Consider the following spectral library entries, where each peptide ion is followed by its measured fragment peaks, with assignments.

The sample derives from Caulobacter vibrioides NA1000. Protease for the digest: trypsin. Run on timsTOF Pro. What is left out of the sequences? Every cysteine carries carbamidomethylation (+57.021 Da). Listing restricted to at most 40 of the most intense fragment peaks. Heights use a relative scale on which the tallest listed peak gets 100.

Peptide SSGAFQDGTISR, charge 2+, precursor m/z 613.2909
- m/z=214.072, int=8
- m/z=214.079, int=5, ion=b3-H2O
- m/z=232.092, int=14, ion=b3
- m/z=275.132, int=18, ion=a4
- m/z=303.127, int=22, ion=b4
- m/z=316.130, int=7
- m/z=375.234, int=12, ion=y3
- m/z=386.178, int=5
- m/z=387.162, int=7
- m/z=405.176, int=8
- m/z=422.200, int=18, ion=a5
- m/z=432.189, int=8, ion=b5-H2O
- m/z=450.187, int=9
- m/z=450.200, int=9, ion=b5
- m/z=469.747, int=4
- m/z=513.272, int=4
- m/z=519.252, int=6
- m/z=526.255, int=7, ion=y10++
- m/z=533.300, int=55, ion=y5
- m/z=542.949, int=5
- m/z=557.744, int=4
- m/z=561.276, int=5
- m/z=568.227, int=5
- m/z=578.277, int=7
- m/z=580.765, int=10
- m/z=585.972, int=7
- m/z=604.289, int=22, ion=prec-H2O++
- m/z=648.330, int=95, ion=y6
- m/z=651.348, int=6
- m/z=758.370, int=24, ion=y7-H2O
- m/z=776.389, int=100, ion=y7
- m/z=908.425, int=5
- m/z=923.441, int=15
- m/z=923.458, int=70, ion=y8
- m/z=923.489, int=6
- m/z=994.499, int=5, ion=y9
- m/z=1033.501, int=8, ion=y10-H2O
- m/z=1051.523, int=32, ion=y10
- m/z=1208.550, int=18
- m/z=1225.572, int=70, ion=prec
Match confidence: confident, 99%